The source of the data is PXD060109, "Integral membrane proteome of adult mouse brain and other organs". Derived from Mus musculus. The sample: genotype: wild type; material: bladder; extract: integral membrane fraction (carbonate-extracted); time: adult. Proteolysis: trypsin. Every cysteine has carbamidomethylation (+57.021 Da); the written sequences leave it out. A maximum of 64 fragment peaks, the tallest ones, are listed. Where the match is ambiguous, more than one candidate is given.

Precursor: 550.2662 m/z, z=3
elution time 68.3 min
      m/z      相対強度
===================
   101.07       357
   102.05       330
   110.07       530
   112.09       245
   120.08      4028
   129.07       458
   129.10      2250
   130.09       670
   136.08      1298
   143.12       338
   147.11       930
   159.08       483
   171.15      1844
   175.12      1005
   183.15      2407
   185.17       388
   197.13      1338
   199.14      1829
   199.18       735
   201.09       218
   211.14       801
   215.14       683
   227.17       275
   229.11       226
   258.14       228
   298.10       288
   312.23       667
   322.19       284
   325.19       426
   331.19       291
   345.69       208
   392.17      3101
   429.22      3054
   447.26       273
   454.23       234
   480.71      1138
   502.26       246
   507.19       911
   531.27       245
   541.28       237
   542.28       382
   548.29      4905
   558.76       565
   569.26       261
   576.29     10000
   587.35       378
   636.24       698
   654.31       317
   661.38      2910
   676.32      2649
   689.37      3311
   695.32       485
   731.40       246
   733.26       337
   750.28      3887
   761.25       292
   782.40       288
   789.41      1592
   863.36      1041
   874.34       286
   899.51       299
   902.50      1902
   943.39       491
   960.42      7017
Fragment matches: 576.29 = b5 | 960.42 = y8 | 548.29 = a5 | 120.08 = immonium F | 750.28 = y6 | 689.37 = b6 | 392.17 = y3 | 429.22 = b4 | 661.38 = a6 | 183.15 = internal IP-CO | 480.71 = y8 2+ | 863.36 = y7 | 175.12 = y1 | 507.19 = y4 | 211.14 = internal IP | 636.24 = y5 | 943.39 = y8-NH3 | 159.08 = internal TG | 325.19 = internal PIN | 733.26 = y6-NH3 | 102.05 = immonium E | 899.51 = b8 | 569.26 = internal PINED | 112.09 = immonium R-NH3 | 454.23 = internal PINE
Candidates:
1. RTGNFIPINEDGCR (confident, 99%)
PTMs: only the fixed ones; Calculated mass: 1647.7787 Da; Precursor error: -1.2 ppm; Matched intensity: 67%; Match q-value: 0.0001; Species: Mus musculus; Order not fixed by the main ion series: R1-N4, G12-C13